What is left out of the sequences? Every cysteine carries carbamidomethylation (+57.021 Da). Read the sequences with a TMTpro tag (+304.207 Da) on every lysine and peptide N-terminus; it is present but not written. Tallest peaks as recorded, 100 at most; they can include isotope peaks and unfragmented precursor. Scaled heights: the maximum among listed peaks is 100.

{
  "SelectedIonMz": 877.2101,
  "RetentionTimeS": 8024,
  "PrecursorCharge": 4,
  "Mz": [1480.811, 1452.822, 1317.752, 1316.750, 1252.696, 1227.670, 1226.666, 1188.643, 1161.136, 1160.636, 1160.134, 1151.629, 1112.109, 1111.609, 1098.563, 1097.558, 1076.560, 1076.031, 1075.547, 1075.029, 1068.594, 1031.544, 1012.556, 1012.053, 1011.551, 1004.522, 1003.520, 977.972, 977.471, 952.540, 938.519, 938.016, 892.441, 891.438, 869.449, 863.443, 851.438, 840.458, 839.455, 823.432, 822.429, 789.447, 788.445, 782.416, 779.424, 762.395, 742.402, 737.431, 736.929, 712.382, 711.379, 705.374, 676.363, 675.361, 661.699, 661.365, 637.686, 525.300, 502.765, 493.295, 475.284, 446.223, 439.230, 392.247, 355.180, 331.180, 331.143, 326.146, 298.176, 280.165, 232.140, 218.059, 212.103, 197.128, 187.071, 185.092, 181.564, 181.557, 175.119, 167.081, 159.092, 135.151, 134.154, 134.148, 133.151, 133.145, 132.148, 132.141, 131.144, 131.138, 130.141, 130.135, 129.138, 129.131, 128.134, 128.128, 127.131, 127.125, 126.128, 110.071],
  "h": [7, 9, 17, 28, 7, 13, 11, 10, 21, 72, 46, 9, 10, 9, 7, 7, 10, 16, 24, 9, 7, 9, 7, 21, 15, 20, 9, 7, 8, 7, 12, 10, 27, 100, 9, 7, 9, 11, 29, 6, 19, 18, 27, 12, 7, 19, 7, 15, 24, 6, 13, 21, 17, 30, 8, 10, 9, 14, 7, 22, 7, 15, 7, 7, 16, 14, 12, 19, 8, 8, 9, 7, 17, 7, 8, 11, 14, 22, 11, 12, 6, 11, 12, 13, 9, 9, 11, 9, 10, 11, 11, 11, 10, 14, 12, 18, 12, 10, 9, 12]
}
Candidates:
1. GYWASLDASTQTTHELTIPNNLIGCIIGR (high, 99%)
Mods: only the fixed ones | Chemical formula: C148[13C]7H246N40[15N]2O48S | Theoretical neutral mass: 3504.7996 Da | Precursor error: +3.3 ppm | Cleavages seen: 11 of 28 | Source protein: Poly(rC)-binding protein 1 (PCBP1, Q15365) | Organism: Homo sapiens
Labelled peaks:
ion	m/z
immonium H	110.071
tag reporter	126.128
tag reporter	127.125
tag reporter	127.131
tag reporter	128.128
tag reporter	128.134
tag reporter	129.131
tag reporter	129.138
tag reporter	130.135
tag reporter	130.141
tag reporter	131.138
tag reporter	131.144
tag reporter	132.141
tag reporter	132.148
tag reporter	133.145
tag reporter	133.151
tag reporter	134.148
tag reporter	134.154
tag reporter	135.151
immonium W	159.092
y1	175.119
y2	232.140
b2	525.300
y6	675.361
y6 13C	676.363
b3	711.379
b3 13C	712.382
b4	782.416
y7	788.445
y7 13C	789.447
b5-H2O	851.438
b5	869.449
y18++	1011.551
y18++ 13C	1012.053
y18++ 13C2	1012.556
b17-H2O++	1075.029
b7	1097.558
b7 13C	1098.563
y11	1226.666
y11 13C	1227.670

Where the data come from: Organism(s): Homo sapiens. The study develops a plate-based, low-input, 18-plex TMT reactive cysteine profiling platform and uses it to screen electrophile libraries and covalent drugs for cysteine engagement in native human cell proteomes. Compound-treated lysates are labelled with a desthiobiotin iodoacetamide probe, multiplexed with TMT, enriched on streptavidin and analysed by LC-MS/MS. Experimental condition: strain: HEK293T; material: cell lysate; extract: DBIA-labelled cysteine peptides, streptavidin enrichment. Cleavage enzyme: trypsin. The peptide ions were fragmented by HCD; the mass spectrometer was Orbitrap Eclipse.